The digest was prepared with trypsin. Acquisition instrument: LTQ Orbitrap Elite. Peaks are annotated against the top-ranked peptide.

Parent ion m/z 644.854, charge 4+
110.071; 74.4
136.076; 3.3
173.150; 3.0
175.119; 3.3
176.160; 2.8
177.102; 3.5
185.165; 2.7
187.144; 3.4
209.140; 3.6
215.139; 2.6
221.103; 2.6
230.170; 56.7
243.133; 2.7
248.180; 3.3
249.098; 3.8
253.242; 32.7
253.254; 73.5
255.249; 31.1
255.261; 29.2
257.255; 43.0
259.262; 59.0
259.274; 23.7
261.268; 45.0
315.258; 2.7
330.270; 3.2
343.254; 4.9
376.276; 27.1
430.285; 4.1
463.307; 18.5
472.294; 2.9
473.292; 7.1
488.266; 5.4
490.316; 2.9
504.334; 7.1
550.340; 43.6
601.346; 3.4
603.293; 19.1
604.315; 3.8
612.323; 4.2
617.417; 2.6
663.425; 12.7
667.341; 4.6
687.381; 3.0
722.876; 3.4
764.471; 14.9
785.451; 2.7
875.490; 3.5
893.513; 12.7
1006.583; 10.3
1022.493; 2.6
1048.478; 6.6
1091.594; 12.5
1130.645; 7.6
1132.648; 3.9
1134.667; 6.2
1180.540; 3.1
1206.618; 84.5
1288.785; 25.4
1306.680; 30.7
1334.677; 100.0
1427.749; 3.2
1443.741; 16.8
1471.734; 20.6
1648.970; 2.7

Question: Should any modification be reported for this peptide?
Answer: Yes, the peptide is modified: a TMT 6/10/11-plex tag on the N-terminus, a TMT 6/10/11-plex tag on K6 and a TMT 6/10/11-plex tag on K17.

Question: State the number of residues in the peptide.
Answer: The peptide is 17 residues long.

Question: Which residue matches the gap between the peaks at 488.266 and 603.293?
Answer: Taking the difference yields 115.027, in agreement with aspartate (D), residue mass 115.027.

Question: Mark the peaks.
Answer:
m/z 1334.677: b8
m/z 1206.618: b7
m/z 110.071: immonium H
m/z 230.170: tag ion
m/z 550.340: y3
m/z 1306.680: a8
m/z 376.276: y1
m/z 1471.734: b9
m/z 603.293: b4
m/z 463.307: y2
m/z 1443.741: a9
m/z 764.471: y5
m/z 893.513: y6
m/z 663.425: y4
m/z 1091.594: b6
m/z 473.292: internal K[TMT6plex]D
m/z 488.266: b3
m/z 187.144: internal TL-CO
m/z 601.346: internal K[TMT6plex]DQ
m/z 243.133: internal IE
m/z 215.139: internal TL

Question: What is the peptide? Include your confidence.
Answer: [TMT6plex]-GSNDMK[TMT6plex]DQHVIETLSSK[TMT6plex]
Assignment confidence: 99%

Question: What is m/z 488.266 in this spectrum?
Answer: Ion: b3. m/z: 488.266. Corresponds to the first 3 residues (GSN), charge 1+.

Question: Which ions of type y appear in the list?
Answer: y1, y2, y3, y4, y5 and y6.

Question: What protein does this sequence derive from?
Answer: T-complex protein 1 subunit epsilon (MGAL_10B076912, A0A8B6BGH3), residues 497 to 513.

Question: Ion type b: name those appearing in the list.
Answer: b3, b4, b6, b7, b8 and b9.